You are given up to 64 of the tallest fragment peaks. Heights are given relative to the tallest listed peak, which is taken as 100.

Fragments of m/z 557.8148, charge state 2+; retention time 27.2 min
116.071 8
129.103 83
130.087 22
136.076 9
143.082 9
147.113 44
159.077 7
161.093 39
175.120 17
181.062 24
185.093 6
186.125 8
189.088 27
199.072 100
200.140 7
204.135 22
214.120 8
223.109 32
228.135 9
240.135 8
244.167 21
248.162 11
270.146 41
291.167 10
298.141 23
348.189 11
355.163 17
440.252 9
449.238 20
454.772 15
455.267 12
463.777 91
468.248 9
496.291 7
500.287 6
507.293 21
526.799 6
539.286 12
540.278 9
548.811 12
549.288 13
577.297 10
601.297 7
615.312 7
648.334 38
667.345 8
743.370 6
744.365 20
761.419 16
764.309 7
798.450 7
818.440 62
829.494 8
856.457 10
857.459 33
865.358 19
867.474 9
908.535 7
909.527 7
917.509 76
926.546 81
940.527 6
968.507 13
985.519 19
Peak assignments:
463.777 → y(9)++
129.103 → y(1)-H2O+
926.546 → y(9)+
147.113 → y(1)+
161.093 → a(2)+
189.088 → b(2)+
130.087 → y(1)-NH3+
507.293 → y(10)++
454.772 → y(9)-H2O++
455.267 → y(9)-NH3++
548.811 → parent-H2O++
248.162 → y(2)+
867.474 → b(9)+
829.494 → y(8)+
908.535 → y(9)-H2O+
909.527 → y(9)-NH3+
ID: TSPGRPLGTTK
Probability: 99%
Other candidates: n/a
Modifications: none
Chemical formula: C47H83N15O16
Calculated monoisotopic mass: 1113.6142 Da
Error: +0.7 ppm
Backbone bonds with an ion: 5 of 10
Organism: Homo sapiens

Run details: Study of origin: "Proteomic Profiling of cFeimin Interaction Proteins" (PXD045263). organism=Homo sapiens. Sample conditions: strain: HSkMC; material: skeletal muscle cells; genotype: overexpression of Flag-tagged cFeimin; treatment: adenoviral infection; bait Flag-cFeimin; time: 48 h differentiation; extract: anti-Flag (DYKDDDK) agarose pull-down; fraction: gel region 50-75 kDa. Cleavage enzyme: trypsin. The peptide ions were fragmented by HCD; the mass spectrometer was Orbitrap Fusion.